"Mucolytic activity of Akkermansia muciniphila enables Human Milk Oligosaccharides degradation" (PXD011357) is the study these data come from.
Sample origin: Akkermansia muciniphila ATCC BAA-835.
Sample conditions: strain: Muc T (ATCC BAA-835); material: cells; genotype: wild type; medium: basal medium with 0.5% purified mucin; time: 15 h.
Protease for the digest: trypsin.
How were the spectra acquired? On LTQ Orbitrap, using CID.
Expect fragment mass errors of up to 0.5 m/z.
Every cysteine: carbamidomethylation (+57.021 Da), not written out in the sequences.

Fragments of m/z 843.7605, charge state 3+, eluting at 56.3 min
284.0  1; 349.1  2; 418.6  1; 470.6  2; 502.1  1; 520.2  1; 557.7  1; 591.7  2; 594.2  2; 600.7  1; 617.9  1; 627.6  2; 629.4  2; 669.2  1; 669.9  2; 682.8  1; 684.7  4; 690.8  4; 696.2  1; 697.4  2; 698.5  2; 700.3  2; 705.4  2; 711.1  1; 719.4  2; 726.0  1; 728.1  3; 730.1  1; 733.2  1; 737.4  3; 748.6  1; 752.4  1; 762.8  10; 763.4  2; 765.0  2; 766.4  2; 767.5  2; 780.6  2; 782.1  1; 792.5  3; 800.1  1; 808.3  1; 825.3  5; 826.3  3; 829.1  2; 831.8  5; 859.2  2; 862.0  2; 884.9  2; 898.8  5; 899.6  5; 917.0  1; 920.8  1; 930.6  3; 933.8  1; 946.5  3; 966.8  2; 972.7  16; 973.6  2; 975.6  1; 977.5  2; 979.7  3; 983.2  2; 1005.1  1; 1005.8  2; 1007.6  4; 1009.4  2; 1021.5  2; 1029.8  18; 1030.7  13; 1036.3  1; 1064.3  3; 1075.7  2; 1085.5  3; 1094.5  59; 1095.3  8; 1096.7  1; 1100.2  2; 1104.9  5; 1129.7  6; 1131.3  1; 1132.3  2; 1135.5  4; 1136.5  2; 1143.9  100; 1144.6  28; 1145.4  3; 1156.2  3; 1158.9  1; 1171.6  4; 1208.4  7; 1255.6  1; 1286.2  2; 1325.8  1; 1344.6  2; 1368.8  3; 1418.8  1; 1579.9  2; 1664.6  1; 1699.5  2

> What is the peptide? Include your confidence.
{"IEVEDFPAFILVDDKGNDFFAK": 0.99}

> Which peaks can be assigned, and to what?
1368.8 = y12, 684.7 = y12²⁺, 898.8 = y16²⁺, 972.7 = y17²⁺ +F, 1029.8 = y18²⁺ +D, 1094.5 = y19²⁺ +E, 1143.9 = y20²⁺ +V, 1208.4 = y21²⁺ +E, 1085.5 = y19-H2O²⁺

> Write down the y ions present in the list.
y12, y16, y17, y18, y19, y20 and y21.

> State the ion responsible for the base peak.
The peak at m/z 1143.9 is y20²⁺: the last 20 residues (VEDFPAFILVDDKGNDFFAK), charge 2+.

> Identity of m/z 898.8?
Peak at m/z 898.8, assigned y16²⁺: the last 16 residues (PAFILVDDKGNDFFAK), charge 2+.

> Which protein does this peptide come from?
Fumarate hydratase class I (Amuc_2144, B2UPS4), residues 515 to 536.